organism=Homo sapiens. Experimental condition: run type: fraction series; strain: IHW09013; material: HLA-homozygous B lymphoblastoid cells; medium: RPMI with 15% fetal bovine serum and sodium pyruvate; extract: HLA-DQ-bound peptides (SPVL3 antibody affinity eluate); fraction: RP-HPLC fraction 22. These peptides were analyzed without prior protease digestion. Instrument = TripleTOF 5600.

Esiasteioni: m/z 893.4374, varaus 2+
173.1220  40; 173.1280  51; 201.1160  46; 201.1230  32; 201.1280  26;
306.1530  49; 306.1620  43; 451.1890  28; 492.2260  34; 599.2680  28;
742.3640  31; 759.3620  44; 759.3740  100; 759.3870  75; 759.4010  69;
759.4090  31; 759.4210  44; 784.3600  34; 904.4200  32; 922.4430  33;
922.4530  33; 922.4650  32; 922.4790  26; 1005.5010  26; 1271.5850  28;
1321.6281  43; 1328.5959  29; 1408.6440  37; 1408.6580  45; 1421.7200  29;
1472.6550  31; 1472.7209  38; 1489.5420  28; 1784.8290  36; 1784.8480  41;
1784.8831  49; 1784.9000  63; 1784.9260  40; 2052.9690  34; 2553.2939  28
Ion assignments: 306.1620: y(2) +RM, 492.2260: y(4) +AD, 759.3870: y(7) +PGI, 922.4430: y(8) +Y, 1271.5850: y(11) +TTM(ox), 1328.5959: y(12) +G, 1472.6550: y(14) +SG, 201.1230: b(2) +TV, 742.3640: y(7)-17, 904.4200: y(8)-18, 1321.6281: y(13)-64, 1408.6580: y(14)-64, 784.3600: y(15)-18^2+, 173.1280: a(2)
Peptide: TVLSGGTTM(ox)YPGIADRM - high
Molecular formula: C75H124N20O26S2; Calculated mass: 1784.8437 Da; Explained intensity: 34%; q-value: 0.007; Order not shown by the fragments: T1-V2, S4-G5, T7-M9, P11-I13, A14-D15, R16-M17